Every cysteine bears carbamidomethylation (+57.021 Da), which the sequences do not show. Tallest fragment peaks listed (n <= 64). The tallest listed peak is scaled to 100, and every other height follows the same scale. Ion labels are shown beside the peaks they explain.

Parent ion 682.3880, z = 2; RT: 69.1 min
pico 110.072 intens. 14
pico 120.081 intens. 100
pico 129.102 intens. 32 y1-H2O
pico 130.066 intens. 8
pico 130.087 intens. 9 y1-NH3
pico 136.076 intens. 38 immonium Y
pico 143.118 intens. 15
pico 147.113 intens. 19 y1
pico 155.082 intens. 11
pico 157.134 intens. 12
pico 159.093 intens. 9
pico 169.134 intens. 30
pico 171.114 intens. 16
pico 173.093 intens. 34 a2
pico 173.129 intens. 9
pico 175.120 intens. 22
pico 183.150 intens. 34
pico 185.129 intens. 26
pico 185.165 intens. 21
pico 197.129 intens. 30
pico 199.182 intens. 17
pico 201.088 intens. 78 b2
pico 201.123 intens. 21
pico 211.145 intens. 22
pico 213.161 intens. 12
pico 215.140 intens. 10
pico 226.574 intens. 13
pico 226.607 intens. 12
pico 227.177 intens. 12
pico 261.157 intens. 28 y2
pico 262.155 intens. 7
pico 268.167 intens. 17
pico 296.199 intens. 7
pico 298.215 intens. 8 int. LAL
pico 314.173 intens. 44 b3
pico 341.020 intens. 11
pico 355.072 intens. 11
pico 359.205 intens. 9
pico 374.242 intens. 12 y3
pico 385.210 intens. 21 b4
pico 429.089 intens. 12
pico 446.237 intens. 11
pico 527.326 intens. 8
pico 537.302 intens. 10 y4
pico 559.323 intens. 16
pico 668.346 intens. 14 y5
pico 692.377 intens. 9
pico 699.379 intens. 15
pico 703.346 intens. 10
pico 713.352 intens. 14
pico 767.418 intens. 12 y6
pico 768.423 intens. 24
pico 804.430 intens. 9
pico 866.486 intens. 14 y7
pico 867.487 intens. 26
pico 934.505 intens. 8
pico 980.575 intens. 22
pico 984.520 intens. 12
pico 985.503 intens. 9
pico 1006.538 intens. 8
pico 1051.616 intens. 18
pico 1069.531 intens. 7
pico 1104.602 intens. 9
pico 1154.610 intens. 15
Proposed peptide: AELALVVMYLNK (confidence 99%)
Chemical formula: C63H106N14O17S
Theoretical neutral mass: 1362.7581 Da

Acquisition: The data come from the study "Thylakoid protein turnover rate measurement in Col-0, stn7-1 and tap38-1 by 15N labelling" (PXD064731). Derived from Arabidopsis thaliana. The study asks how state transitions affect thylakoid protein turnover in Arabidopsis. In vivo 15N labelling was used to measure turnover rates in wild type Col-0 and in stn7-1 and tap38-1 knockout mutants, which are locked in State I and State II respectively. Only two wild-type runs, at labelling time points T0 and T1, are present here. Conditions of this sample: strain: Col-0; genotype: wild type; treatment: 15N metabolic labelling. enzyme=trypsin. Mass spectrometer: Orbitrap Exploris 240. Fragmentation method: HCD.